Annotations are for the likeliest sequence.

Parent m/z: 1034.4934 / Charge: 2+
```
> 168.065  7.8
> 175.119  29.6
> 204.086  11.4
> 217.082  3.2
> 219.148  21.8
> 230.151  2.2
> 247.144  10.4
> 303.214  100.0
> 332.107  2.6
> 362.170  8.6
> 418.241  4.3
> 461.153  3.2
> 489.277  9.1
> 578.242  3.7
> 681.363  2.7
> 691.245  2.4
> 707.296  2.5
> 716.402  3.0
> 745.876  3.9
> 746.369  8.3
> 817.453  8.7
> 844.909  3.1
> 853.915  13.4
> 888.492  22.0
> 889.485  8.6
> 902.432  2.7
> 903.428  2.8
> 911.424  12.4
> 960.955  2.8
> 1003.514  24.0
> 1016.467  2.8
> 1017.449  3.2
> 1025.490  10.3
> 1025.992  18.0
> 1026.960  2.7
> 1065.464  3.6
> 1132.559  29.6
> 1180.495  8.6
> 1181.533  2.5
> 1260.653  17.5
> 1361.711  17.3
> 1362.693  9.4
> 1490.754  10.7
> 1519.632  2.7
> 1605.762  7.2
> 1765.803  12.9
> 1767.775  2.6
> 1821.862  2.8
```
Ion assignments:
ion	m/z
y1+	175.12
int DT	217.08
a2+	219.15
int TK	230.15
b2+	247.14
y2+	303.21
int DTD	332.11
b3+	362.17
y3+	418.24
int DTDE	461.15
y4+	489.28
b5+	578.24
y12++	681.36
b6+	707.30
y6+	716.40
y13++	745.88
y7+	817.45
y15-H2O++	844.91
y15++	853.92
y8+	888.49
y16-H2O++	902.43
y16++	911.42
y17++	960.96
y9+	1003.51
precursor-H2O++	1025.49
precursor-NH3++	1025.99
b9+	1065.46
y10+	1132.56
b10+	1180.50
y11+	1260.65
y12+	1361.71
y13+	1490.75
y14+	1605.76
b16+	1765.80
y16+	1821.86
Proposed peptides:
1) FVDTDETKEDATNIADKR (prob. 0.99)
Modifications: none
Calculated mass: 2066.9756 Da
Bonds covered: 16 of 17
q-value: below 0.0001
From protein: 5'-AMP-activated protein kinase subunit beta-1 (DPMN_093875, A0A9D4L4X5)
Order taken from the database: N13-I14

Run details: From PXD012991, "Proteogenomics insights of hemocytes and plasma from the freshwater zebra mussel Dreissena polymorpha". The biological source of the sample is Dreissena polymorpha. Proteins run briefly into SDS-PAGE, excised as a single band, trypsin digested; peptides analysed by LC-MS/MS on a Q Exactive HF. The digest was prepared with trypsin.